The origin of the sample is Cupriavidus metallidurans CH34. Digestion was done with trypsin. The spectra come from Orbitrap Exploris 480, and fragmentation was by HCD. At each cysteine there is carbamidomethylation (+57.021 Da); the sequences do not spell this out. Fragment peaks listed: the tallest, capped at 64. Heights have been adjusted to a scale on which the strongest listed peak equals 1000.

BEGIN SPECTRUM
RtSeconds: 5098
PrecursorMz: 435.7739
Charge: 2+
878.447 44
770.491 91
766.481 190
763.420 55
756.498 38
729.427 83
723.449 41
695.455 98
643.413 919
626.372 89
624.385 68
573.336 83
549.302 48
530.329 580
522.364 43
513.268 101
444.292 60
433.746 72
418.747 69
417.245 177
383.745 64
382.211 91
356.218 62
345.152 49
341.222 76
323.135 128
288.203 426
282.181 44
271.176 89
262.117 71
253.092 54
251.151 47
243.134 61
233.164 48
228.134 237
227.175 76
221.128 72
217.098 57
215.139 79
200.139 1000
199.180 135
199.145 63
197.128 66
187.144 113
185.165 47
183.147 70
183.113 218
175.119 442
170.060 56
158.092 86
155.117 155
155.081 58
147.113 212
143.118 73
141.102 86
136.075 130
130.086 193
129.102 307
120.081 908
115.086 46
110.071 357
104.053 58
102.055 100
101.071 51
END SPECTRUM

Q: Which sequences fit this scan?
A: NLLLEIR (prob. 98%)

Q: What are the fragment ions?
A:
* 200.14 = a2
* 643.41 = y5
* 530.33 = y4
* 175.12 = y1
* 288.20 = y2
* 228.13 = b2
* 417.25 = y3
* 199.18 = int. LL-28
* 102.06 = E immonium
* 271.18 = y2-17
* 158.09 = y1-17
* 215.14 = int. LE-28
* 227.18 = int. LL
* 341.22 = b3
* 356.22 = int. LLE
* 243.13 = int. LE
* 756.50 = y6

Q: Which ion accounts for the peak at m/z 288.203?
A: What appears at m/z 288.203 is y2, namely the last 2 residues (IR), charge 1+.

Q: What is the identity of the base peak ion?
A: That peak, m/z 200.139, is a2: the first 2 residues (NL), charge 1+, minus CO.

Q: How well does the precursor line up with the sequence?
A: Calc. m/z 435.7740, error -0.2 ppm.